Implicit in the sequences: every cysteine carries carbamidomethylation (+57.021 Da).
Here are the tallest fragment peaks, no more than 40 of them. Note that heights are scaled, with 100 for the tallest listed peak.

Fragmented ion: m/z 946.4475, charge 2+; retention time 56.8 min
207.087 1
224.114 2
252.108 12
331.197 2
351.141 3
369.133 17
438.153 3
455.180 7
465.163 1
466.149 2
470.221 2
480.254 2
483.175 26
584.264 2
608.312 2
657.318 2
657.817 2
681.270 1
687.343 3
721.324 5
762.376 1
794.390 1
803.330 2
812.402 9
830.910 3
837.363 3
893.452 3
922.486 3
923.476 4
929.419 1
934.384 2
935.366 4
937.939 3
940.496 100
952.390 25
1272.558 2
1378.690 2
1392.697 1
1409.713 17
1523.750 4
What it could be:
#1 CAHNPTGVDPRPEQWK, fairly confident
Chemical formula: C81H122N26O25S
Monoisotopic mass: 1890.8795 Da
Precursor error: +0.5 ppm
Cleavages seen: 7 of 15
From protein: Aspartate aminotransferase, mitochondrial (Got2, P05202)
Protein positions: 212-227
Protein's organism: Mus musculus
Precursor neutral mass: 1890.880 Da
Residues whose order the peaks leave open: C1-A2, P5-T6, G7-V8, P10-R11, P12-K16
Annotated peaks: 687.343 [y5]; 940.496 [y7]; 1409.713 [y12]; 1523.750 [y13]; 762.376 [y13(2+)]; 830.910 [y14(2+)]; 369.133 [b3]; 483.175 [b4]; 681.270 [b6]; 837.363 [b8]; 952.390 [b9]; 922.486 [y7-H2O]; 923.476 [y7-NH3]; 1392.697 [y12-NH3]; 465.163 [b4-H2O]; 466.149 [b4-NH3]; 934.384 [b9-H2O]; 935.366 [b9-NH3]; 455.180 [a4]; 937.939 [precursor-NH3(2+)]; 224.114 [internal HN-CO]; 252.108 [internal HN]; 470.221 [internal PTGVD]; 480.254 [internal PRPE]; 608.312 [internal PRPEQ]; 794.390 [internal PRPEQW]

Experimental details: The specimen is from Mus musculus. Sample details: genotype: wild type. Digestion was done with trypsin. The measurements used Q Exactive Plus as the mass spectrometer and HCD for fragmentation.